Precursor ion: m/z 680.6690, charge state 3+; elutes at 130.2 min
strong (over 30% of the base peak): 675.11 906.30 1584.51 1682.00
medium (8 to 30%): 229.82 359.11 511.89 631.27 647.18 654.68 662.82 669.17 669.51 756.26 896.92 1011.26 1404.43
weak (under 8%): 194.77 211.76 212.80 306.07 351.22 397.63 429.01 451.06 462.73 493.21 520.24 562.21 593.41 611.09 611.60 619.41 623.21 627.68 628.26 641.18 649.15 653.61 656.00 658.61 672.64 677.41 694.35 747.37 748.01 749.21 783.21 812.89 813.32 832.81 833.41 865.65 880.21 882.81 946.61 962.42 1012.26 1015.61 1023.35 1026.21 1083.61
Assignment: TQEGIEELTDEHWLLVK
Match confidence: firm
Alternatives: nothing close
Modifications: none
Molecular formula: C91H142N22O31
Precursor error: -17.6 ppm
Cleavages seen: 8 of 16
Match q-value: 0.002
Protein match: DsrC: sulfite reductase, dissimilatory-type, gamma subunit (dsrC, K0N9I4)
Protein positions: 35-51
Precursor neutral mass: 2038.985 Da
What each peak is: 229.82 b2; 359.11 b3 or y3; 462.73 y7^2; 520.24 y8^2; 623.21 b11^2; 647.18 y16^3; 747.37 y12-H2O^2; 756.26 y12^2; 812.89 y13^2; 896.92 y15-H2O^2; 906.30 y15^2; 1682.00 y14

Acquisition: The analysed material came from Desulfobacula toluolica Tol2. Recorded for this sample: strain: Tol2; material: cells. enzyme=trypsin. The mass spectrometer was Bruker Daltonics amaZon series. The fragment scans are low resolution (about ±0.5 m/z).